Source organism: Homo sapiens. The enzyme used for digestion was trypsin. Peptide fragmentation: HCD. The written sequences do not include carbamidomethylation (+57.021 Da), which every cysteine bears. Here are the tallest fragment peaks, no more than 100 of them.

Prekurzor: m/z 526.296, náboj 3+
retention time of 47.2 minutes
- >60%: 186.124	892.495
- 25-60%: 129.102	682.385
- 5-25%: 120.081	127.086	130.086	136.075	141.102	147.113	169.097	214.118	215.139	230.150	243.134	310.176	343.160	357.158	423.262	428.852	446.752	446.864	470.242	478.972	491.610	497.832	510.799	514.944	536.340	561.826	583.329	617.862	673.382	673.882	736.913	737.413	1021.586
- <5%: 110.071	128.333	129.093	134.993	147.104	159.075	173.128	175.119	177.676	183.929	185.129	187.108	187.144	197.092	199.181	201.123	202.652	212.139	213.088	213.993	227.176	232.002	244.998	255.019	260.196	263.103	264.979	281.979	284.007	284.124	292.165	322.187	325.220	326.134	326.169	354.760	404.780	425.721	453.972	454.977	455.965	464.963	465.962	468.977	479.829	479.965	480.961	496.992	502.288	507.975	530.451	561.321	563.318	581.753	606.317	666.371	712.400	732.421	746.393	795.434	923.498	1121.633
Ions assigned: {"y1-H2O+": 129.102, "y1-NH3+": 130.086, "imm(Y)": 136.075, "y1+": 147.113, "a2+": 186.124, "int. LT-CO": 187.144, "b2-NH3+": 197.092, "int. IL-CO": 199.181, "int. TK-H2O": 212.139, "b2+": 214.118, "int. LT": 215.139, "int. IL": 227.176, "int. TK": 230.150, "int. EL": 243.134, "y2-H2O+": 292.165, "y2+": 310.176, "b3-NH3+": 326.134, "b3+": 343.160, "int. PMQ": 357.158, "y3+": 423.262, "y7++": 446.752, "int. PMQI": 470.242, "y8-NH3++": 502.288, "y8++": 510.799, "y4+": 536.340, "y9++": 561.321, "int. PMQIL": 583.329, "y10++": 617.862, "y11-H2O++": 673.382, "y11-H2O++ iso1": 673.882, "y11++": 682.385, "int. PMQILY": 746.393, "y6+": 795.434, "y7+": 892.495, "y9+": 1121.633}
Top hit: NVELTKPMQILYK (confidence 0.99)
Elemental formula: C72H121N17O20S; Intensity explained: 69%; Source protein: CCR4-NOT transcription complex subunit 1 (CNOT1, A5YKK6); Position in protein: 2081-2093